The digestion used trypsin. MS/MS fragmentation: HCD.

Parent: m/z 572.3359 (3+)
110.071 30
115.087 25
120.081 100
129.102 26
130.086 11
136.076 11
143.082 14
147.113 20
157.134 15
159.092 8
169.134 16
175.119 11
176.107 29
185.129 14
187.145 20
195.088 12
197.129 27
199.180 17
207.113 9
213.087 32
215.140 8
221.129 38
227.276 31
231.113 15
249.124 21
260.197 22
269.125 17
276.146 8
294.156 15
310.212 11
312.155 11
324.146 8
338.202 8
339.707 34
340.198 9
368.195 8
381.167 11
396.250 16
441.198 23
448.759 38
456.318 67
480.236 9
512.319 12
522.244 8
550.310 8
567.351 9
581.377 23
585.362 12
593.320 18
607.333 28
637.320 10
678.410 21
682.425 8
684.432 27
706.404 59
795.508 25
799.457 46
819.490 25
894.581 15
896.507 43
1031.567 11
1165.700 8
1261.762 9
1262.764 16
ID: LLWHGVLPDVEPVIK, probability 99%
Modified residues: none | Molecular formula: C83H131N19O20 | Share of listed intensity explained: 47% | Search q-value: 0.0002 | Cleavage: one end was not made by the enzyme
Fragment annotation:
  147.11 y1
  260.20 y2
  456.32 y4
  585.36 y5
  684.43 y6
  799.46 y7
  896.51 y8
  448.76 y8++
  550.31 b4
  607.33 b5
  706.40 b6
  819.49 b7
  1031.57 b9
  129.10 y1-H2O
  130.09 y1-NH3
  567.35 y5-H2O
  199.18 a2
  678.41 a6
  294.16 int HGV
  310.21 int VLP
  312.16 int PDV
  381.17 int WHG
  441.20 int PDVE
  480.24 int WHGV
  637.32 int PDVEPV
  110.07 immonium H
  159.09 immonium W